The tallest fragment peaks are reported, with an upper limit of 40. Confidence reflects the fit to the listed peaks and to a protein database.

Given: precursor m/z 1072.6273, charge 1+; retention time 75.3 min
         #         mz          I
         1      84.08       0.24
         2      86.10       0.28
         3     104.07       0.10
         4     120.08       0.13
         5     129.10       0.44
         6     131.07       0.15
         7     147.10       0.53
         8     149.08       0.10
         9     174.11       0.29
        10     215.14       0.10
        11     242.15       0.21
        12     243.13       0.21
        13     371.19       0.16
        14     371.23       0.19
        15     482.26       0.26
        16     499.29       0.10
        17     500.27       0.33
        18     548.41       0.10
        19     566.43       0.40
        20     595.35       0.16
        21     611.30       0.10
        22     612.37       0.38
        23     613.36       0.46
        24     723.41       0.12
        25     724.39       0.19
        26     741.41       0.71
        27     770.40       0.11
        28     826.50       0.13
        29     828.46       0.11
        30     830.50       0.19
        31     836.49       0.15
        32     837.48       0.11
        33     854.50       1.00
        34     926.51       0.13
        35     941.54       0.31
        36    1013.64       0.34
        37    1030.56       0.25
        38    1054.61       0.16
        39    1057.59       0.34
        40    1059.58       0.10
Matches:
- LEKELQISL, probability 0.99
Chemical formula: C48H85N11O16
Theoretical neutral mass: 1071.6176 Da
Matched intensity: 57%
Protein match: Histone-lysine N-methyltransferase 2A (KMT2A, Q03164)
Position in protein: 1636-1644
Measured neutral mass: 1071.620 Da
Order not fixed by the main ion series: L1-E2
Matched peaks: 84.08 imm K-NH3, 86.10 imm L/I, 215.14 a2, 242.15 int LQ, 243.13 b2, 371.19 int ELQ, 371.23 b3, 482.26 b4-H2O, 499.29 int KELQ, 500.27 b4, 595.35 b5-H2O, 613.36 b5, 724.39 b6-NH3, 741.41 b6, 826.50 a7, 830.50 y7, 836.49 b7-H2O, 837.48 b7-NH3, 854.50 b7, 941.54 b8, 1054.61 prec-H2O

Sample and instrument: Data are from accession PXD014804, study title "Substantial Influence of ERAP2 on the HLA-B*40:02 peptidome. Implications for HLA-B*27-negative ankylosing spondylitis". Origin (species): Homo sapiens. Sample details: strain: HMy2.C1R transfected with HLA-B*40:02; material: B lymphoblastoid cells; extract: HLA class I-bound peptides (W6/32 immunoaffinity, acid elution). No protease step here; the peptides were measured undigested. These are HCD spectra acquired on Q Exactive.